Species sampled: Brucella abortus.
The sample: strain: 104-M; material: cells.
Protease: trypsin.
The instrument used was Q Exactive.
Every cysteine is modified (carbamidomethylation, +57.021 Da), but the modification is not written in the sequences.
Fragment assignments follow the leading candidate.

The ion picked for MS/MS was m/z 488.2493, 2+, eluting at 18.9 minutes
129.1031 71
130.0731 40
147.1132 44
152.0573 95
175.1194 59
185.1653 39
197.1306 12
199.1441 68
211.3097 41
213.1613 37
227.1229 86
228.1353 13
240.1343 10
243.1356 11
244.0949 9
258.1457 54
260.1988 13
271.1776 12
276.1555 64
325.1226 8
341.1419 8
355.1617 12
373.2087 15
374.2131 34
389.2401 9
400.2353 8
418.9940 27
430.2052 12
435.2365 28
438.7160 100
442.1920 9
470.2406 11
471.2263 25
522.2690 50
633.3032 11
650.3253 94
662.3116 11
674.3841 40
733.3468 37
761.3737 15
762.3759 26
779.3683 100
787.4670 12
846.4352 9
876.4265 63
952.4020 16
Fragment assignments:
y1 +R 175.1194
y3 +PY 435.2365
y4 +S 522.2690
y5 +Q 650.3253
y6 +E 779.3683
y7 +P 876.4265
y7^2 438.7160
b2 +VP 197.1306
y5-NH3 633.3032
y7-NH3^2 430.2052
int. PEQ 355.1617
int. PEQS 442.1920
Top hit: VPEQSPYR, probability 99%
Mods: none; Theoretical neutral mass: 974.4821 Da; Share of listed intensity explained: 35%; Bond coverage: 6 of 7; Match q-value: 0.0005; From protein: TPR domain protein (BruAb1_0425, Q57EW3); Order not shown by the fragments: P6-Y7